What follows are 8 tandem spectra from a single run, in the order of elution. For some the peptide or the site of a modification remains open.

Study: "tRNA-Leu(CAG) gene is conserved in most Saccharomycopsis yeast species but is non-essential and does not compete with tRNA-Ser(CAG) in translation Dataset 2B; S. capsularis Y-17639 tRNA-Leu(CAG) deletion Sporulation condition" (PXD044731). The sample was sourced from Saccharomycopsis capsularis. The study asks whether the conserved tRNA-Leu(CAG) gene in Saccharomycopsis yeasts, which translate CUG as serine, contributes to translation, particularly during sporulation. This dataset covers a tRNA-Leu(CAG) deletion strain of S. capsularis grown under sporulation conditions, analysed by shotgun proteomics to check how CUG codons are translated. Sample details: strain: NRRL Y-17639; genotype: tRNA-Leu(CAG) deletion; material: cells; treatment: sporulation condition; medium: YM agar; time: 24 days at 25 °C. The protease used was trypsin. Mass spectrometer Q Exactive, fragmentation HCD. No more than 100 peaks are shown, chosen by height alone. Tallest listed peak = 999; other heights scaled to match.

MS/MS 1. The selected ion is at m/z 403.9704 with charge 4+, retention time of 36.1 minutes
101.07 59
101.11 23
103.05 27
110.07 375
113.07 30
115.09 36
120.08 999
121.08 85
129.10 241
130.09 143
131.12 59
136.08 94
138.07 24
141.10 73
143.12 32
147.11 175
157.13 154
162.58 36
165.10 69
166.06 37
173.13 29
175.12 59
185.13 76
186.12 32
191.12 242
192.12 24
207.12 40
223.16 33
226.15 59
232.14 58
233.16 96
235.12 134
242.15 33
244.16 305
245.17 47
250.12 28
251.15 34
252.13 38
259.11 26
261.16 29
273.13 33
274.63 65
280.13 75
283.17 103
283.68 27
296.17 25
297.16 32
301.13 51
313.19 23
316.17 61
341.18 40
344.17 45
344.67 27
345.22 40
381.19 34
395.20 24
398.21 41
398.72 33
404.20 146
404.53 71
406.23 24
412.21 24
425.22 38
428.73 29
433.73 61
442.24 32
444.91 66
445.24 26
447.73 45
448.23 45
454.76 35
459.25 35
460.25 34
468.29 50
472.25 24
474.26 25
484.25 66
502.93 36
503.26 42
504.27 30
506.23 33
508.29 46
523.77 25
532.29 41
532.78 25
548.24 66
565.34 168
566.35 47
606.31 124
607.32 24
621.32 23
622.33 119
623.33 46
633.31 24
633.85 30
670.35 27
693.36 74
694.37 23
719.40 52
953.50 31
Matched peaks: 147.11 = y1, 244.16 = y2, 459.25 = y4, 606.31 = y5, 719.40 = y6, 428.73 = y7(2+), 953.50 = y8, 633.85 = y10(2+), 532.29 = b4, 447.73 = b7(2+), 504.27 = b8(2+), 129.10 = y1-H2O, 130.09 = y1-NH3, 226.15 = y2-H2O, 341.18 = y3-NH3, 442.24 = y4-NH3, 532.78 = y9-NH3(2+), 191.12 = a2, 207.12 = int PH-CO, 223.16 = int HI-CO, 233.16 = int IF-CO, 235.12 = int PH, 251.15 = int HI, 261.16 = int IF, 398.21 = int HIF, 101.07 = imm. Q, 101.11 = imm. K, 110.07 = imm. H, 120.08 = imm. F, 121.08 = imm. F 13C, 192.12 = a2 13C, 245.17 = y2 13C, 448.23 = b7(2+) 13C, 607.32 = y5 13C
Peptide call: AFQK(cam)QPHIFTNPK
ID confidence: 85%
Elemental formula: C75H113N21O19
Theoretical neutral mass: 1611.8522 Da
Precursor mass error: +0.2 ppm
Bond coverage: 9 of 12

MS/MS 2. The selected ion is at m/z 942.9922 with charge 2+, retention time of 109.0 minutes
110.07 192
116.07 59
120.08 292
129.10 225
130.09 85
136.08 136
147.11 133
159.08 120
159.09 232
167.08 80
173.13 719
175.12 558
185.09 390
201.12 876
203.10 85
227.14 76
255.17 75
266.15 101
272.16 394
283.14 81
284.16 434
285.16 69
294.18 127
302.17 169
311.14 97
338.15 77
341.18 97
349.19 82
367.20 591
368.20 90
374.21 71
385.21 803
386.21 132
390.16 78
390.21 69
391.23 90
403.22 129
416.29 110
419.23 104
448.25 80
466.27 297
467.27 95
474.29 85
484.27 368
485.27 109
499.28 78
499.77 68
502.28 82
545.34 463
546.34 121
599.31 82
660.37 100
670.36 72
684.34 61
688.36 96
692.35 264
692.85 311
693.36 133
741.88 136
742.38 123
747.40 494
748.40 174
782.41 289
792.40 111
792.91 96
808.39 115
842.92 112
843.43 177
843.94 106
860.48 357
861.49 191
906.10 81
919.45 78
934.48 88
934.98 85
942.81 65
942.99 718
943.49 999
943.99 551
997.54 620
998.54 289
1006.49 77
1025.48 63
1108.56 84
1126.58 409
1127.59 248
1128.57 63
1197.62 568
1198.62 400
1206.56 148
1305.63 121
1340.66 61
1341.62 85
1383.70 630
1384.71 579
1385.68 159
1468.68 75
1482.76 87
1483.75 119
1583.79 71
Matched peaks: no ion series assigned
Peptide call: no peptide assigned

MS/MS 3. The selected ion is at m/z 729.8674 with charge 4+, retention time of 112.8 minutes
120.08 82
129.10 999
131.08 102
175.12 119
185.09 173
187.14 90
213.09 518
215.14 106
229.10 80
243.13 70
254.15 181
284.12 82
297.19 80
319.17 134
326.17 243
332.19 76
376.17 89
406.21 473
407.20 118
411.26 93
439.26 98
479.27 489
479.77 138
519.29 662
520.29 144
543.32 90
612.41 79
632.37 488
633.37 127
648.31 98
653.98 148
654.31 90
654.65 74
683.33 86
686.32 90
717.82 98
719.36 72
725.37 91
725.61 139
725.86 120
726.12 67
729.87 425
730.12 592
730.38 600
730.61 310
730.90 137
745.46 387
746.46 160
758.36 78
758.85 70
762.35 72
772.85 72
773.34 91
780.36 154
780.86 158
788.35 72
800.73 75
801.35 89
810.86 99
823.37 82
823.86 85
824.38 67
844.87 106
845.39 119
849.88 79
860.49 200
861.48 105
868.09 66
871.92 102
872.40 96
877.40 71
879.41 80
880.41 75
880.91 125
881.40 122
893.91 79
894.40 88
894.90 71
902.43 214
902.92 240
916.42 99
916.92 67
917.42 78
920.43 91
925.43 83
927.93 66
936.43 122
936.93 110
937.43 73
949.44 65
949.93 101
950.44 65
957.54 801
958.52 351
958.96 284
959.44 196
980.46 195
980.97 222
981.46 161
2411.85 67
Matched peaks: 175.12 = y1, 319.17 = y3, 406.21 = y4, 519.29 = y5, 632.37 = y6, 745.46 = y7, 860.49 = y8, 957.54 = y9, 479.27 = y9(2+), 543.32 = y10(2+), 880.91 = b17(2+), 916.42 = b18(2+), 980.46 = b19(2+), 653.98 = b19(3+), 686.32 = b20(3+), 762.35 = b22(3+), 254.15 = b3-H2O, 772.85 = b15-H2O(2+), 773.34 = b15-NH3(2+), 823.37 = b16-H2O(2+), 872.40 = b17-NH3(2+), 131.08 = a2, 725.37 = prec-H2O(4+), 725.61 = prec-NH3(4+), 185.09 = int PD-CO, 187.14 = int TL-CO, 213.09 = int PD, 215.14 = int TL, 297.19 = int PAK, 326.17 = int PDL, 439.26 = int PDLL, 479.77 = y9(2+) 13C, 520.29 = y5 13C, 633.37 = y6 13C, 654.31 = b19(3+) 13C, 725.86 = prec-NH3(4+) 13C, 746.46 = y7 13C, 823.86 = b16-H2O(2+) 13C, 916.92 = b18(2+) 13C, 917.42 = b18(2+) 13C2, 980.97 = b19(2+) 13C
Peptide call: GTLEGHNGWVTSLATTPAKPDLLLSGSR with a calcium ion in place of two protons (+37.947 Da); the site is not settled
ID confidence: 40%

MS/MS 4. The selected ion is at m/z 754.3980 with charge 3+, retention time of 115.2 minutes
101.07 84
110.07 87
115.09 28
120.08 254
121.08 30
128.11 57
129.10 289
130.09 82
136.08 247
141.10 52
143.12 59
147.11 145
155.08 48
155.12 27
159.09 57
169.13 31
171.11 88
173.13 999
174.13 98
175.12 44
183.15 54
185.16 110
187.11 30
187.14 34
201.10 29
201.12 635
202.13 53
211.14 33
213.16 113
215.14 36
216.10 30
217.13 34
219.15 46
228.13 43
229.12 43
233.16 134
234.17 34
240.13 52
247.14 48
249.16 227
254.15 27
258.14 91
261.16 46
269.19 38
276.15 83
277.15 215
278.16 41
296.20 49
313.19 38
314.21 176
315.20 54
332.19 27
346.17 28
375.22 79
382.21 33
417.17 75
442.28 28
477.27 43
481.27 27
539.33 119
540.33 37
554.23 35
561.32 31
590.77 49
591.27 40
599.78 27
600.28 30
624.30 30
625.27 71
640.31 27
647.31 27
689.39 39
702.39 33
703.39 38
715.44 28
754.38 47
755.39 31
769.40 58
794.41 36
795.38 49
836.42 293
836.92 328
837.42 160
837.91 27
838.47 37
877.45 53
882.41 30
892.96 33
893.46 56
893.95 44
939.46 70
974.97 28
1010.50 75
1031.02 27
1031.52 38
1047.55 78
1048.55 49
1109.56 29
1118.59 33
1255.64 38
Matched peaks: no ion series assigned
Peptide call: no peptide assigned

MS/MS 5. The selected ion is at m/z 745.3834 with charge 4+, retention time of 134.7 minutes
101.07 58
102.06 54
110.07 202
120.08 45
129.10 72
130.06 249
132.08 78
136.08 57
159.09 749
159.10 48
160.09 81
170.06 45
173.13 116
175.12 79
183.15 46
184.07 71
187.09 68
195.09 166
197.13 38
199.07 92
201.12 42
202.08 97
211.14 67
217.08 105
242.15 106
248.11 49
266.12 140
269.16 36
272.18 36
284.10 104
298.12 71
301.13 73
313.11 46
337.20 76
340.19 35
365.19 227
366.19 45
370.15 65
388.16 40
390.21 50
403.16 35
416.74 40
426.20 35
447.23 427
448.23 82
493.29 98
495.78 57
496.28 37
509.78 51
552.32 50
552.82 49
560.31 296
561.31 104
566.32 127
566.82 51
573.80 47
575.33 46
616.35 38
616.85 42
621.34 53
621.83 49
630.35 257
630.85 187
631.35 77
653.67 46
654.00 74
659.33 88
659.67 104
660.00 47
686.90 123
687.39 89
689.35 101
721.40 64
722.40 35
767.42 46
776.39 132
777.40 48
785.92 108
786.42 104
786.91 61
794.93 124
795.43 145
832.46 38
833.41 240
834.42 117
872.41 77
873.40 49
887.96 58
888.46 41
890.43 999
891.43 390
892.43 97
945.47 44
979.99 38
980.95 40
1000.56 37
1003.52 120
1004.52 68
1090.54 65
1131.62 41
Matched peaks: no ion series assigned
Peptide call: none found

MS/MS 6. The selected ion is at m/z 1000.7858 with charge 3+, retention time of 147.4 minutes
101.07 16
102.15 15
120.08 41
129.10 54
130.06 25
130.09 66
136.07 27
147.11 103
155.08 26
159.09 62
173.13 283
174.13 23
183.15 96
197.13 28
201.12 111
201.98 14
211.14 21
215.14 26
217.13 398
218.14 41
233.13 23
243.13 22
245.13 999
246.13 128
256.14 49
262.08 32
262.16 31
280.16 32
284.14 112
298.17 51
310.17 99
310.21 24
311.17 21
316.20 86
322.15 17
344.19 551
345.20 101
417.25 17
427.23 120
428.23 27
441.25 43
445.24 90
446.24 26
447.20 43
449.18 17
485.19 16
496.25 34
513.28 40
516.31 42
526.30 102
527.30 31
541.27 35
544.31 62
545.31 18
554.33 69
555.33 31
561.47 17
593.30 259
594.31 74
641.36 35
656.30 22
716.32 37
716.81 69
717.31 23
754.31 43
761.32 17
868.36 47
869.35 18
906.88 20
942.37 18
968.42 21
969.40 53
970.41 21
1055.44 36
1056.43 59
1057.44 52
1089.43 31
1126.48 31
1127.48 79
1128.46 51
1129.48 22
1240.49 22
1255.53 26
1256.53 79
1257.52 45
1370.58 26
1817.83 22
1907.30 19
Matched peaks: 147.11 = y1, 310.17 = y2, 496.25 = y3, 593.30 = y4, 868.36 = y6, 969.40 = y7, 1056.43 = y8, 1127.48 = y9, 1256.53 = y10, 201.12 = b2, 298.17 = b3, 445.24 = b4, 544.31 = b5, 641.36 = b6, 129.10 = y1-H2O, 130.09 = y1-NH3, 280.16 = b3-H2O, 427.23 = b4-H2O, 526.30 = b5-H2O, 173.13 = a2, 417.25 = a4, 516.31 = a5, 344.19 = int VPF, 441.25 = int PFVP, 447.20 = int PWY, 541.27 = int PISGW, 554.33 = int PFVPI, 120.08 = imm. F, 136.07 = imm. Y, 159.09 = imm. W, 174.13 = a2 13C, 345.20 = int VPF 13C, 428.23 = b4-H2O 13C, 446.24 = b4 13C, 527.30 = b5-H2O 13C, 545.31 = b5 13C, 555.33 = int PFVPI 13C, 594.31 = y4 13C, 1057.44 = y8 13C
Peptide call: TVPFVPISGWNGDNM(ox)IEASTN(deam)C(cam)PWYK
ID confidence: 95%
Elemental formula: C135H194N32O42S2
Theoretical neutral mass: 2999.3470 Da
Precursor mass error: -3.8 ppm
Bond coverage: 14 of 25

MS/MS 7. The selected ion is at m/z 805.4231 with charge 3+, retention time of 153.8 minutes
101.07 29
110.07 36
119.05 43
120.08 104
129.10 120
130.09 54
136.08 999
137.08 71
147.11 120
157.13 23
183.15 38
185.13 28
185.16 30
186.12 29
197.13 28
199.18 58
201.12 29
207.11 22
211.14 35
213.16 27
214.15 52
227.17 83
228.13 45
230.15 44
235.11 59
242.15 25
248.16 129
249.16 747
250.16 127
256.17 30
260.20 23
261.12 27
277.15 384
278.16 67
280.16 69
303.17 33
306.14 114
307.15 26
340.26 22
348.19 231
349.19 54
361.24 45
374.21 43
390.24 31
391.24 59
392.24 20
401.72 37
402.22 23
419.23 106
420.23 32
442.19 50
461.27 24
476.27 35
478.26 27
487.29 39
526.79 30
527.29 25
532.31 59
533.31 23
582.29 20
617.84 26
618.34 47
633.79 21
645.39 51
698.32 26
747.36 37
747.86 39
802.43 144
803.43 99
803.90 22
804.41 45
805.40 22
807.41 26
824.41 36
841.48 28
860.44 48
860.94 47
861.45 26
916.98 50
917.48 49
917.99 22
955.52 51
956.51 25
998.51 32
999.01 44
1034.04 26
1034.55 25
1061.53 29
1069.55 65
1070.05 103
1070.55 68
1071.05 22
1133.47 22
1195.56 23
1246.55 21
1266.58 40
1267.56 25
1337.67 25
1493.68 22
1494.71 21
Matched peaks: 147.11 = y1, 618.34 = y6, 802.43 = y8, 401.72 = y8(2+), 1195.56 = y12, 1266.58 = y13, 633.79 = y13(2+), 747.36 = y15(2+), 860.44 = y17(2+), 916.98 = y18(2+), 998.51 = y19(2+), 1034.04 = y20(2+), 1069.55 = y21(2+), 277.15 = b2, 348.19 = b3, 419.23 = b4, 582.29 = b5, 129.10 = y1-H2O, 130.09 = y1-NH3, 249.16 = a2, 157.13 = int LA-CO, 185.13 = int LA, 185.16 = int LV-CO, 199.18 = int LL-CO, 207.11 = int AY-CO, 213.16 = int LV, 227.17 = int LL, 228.13 = int VQ, 235.11 = int AY, 256.17 = int LAA, 306.14 = int AAY, 340.26 = int LLL, 390.24 = int YLL, 461.27 = int AYLL, 101.07 = imm. Q, 136.08 = imm. Y, 137.08 = imm. Y 13C, 250.16 = a2 13C, 278.16 = b2 13C, 307.15 = int AAY 13C, 349.19 = b3 13C, 402.22 = y8(2+) 13C, 420.23 = b4 13C, 747.86 = y15(2+) 13C, 803.43 = y8 13C, 860.94 = y17(2+) 13C, 917.48 = y18(2+) 13C, 917.99 = y18(2+) 13C2, 999.01 = y19(2+) 13C, 1070.05 = y21(2+) 13C, 1070.55 = y21(2+) 13C2, 1071.05 = y21(2+) 13C3
Peptide call: YLAAYLLLVQAGNAEPSVADVSK with a sodium ion in place of a proton (+21.982 Da) (unlocalised)
ID confidence: 90%

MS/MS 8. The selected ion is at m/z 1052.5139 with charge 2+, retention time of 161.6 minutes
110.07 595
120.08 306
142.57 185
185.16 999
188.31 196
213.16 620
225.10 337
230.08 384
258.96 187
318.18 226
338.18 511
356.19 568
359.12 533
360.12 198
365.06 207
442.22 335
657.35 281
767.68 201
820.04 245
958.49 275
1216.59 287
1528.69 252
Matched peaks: 356.19 = y3, 657.35 = y6, 958.49 = y9, 1216.59 = y11, 213.16 = b2, 442.22 = b4, 338.18 = y3-H2O, 185.16 = a2, 225.10 = int HS, 230.08 = int ND, 318.18 = int FGI, 359.12 = int NDE, 110.07 = imm. H, 120.08 = imm. F, 360.12 = int NDE 13C
Peptide call: VINDEFGIEEGLMTTVHSI
ID confidence: 90%
Elemental formula: C92H146N22O32S
Theoretical neutral mass: 2103.0194 Da
Precursor mass error: -2.9 ppm
Bond coverage: 6 of 18
Specificity: one end was not made by the enzyme